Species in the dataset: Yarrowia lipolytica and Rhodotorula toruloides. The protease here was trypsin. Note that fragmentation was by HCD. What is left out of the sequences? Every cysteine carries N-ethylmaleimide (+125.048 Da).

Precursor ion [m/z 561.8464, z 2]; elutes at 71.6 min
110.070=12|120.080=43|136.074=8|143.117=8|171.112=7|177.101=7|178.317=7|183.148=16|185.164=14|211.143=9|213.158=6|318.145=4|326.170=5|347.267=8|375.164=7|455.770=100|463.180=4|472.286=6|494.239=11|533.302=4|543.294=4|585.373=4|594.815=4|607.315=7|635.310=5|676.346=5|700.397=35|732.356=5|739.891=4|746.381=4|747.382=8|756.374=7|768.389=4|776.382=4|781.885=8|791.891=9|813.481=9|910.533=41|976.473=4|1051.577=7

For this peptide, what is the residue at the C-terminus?
Arginine (R).

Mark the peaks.
y4 at 472.29 | y5 +L at 585.37 | y6 +D at 700.40 | y7 +I at 813.48 | y8 +P at 910.53 | y8²⁺ at 455.77 | b2 +LV at 213.16 | a2 at 185.16 | PI-CO internal at 183.15 | PI internal at 211.14 | PID internal at 326.17

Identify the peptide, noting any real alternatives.
LVPIDLTVPR (confident)

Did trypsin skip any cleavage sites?
There are none.

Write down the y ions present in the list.
y4, y5, y6, y7 and y8.

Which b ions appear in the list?
b2.

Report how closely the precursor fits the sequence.
Calculated m/z 561.8477 implies an error of -2.3 ppm.